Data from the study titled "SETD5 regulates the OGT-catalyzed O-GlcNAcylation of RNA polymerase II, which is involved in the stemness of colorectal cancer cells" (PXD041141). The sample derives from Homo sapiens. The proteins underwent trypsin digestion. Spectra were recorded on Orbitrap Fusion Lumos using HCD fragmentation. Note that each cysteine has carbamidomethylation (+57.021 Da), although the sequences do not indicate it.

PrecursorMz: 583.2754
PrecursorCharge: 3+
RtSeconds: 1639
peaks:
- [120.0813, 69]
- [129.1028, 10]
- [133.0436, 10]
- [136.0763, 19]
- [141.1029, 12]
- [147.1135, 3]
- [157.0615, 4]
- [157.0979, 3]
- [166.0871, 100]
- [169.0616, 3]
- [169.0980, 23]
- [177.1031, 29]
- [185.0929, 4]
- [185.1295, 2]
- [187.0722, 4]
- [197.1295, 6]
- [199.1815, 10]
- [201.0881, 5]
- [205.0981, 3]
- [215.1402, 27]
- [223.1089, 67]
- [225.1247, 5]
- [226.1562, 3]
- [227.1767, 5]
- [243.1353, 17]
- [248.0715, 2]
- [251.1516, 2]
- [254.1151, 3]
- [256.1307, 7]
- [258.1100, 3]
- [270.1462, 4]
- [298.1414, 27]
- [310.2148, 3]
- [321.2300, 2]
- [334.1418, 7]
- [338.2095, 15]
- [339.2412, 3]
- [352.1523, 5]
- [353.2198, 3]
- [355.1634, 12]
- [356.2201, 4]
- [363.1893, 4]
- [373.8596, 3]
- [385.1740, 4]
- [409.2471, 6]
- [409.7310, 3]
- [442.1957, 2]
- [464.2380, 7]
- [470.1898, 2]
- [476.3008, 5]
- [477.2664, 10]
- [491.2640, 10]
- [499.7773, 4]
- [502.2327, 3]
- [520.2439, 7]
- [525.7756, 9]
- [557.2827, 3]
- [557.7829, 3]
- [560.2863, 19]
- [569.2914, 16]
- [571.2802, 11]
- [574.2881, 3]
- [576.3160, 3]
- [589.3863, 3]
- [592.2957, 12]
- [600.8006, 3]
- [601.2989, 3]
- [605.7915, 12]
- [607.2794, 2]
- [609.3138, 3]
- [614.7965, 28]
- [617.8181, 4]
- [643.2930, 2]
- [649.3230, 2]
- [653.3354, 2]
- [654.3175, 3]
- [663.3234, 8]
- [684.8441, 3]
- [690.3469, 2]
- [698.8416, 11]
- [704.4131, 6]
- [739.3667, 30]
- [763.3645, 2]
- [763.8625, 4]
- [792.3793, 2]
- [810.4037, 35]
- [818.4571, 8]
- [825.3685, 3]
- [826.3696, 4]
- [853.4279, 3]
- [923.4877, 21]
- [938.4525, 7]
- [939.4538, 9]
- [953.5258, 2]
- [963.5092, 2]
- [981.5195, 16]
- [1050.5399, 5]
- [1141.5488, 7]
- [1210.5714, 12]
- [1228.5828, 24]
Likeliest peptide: KPLHLDGGYCSPAEGF
Conf.: 0.99
Not ruled out: none found
Theoretical neutral mass: 1746.8036 Da; Mass error: +0.5 ppm; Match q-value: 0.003; Protein: Histone-lysine N-methyltransferase SETD5 (SETD5, Q9C0A6); Residues: 1010-1025; Taxon: Homo sapiens; Observed mass: 1746.804 Da
Annotated peaks: y1 +F = 166.0871; y2 +G = 223.1089; y3 +E = 352.1523; y5 +PA = 520.2439; y6 +S = 607.2794; b2 +KP = 226.1562; b3 +L = 339.2412; b4 +H = 476.3008; b5 +L = 589.3863; b6 +D = 704.4131; b8 +GG = 818.4571; b8^2+ = 409.7310; b9 +Y = 981.5195; b9^2+ = 491.2640; b10 +C = 1141.5488; b10^2+ = 571.2802; b11 +S = 1228.5828; b11^2+ = 614.7965; b12^2+ +P = 663.3234; b13^2+ +A = 698.8416; b14^2+ +E = 763.3645; y2-H2O = 205.0981; y3-H2O = 334.1418; y5-H2O = 502.2327; b3-H2O = 321.2300; b9-H2O = 963.5092; b11-H2O = 1210.5714; b11-H2O^2+ = 605.7915; b12-H2O^2+ = 654.3175; a9 = 953.5258; PA-CO internal = 141.1029; SP-CO internal = 157.0979; EG-H2O internal = 169.0616; PA internal = 169.0980; SP internal = 185.0929; EG internal = 187.0722; AE internal = 201.0881; CS internal = 248.0715; LH internal = 251.1516; SPA internal = 256.1307; AEG internal = 258.1100; PAE internal = 298.1414; PAEG internal = 355.1634; SPAE internal = 385.1740; PLHLD internal = 576.3160; immonium F = 120.0813; immonium C(cam) = 133.0436; immonium Y = 136.0763; b14^2+ iso1 = 763.8625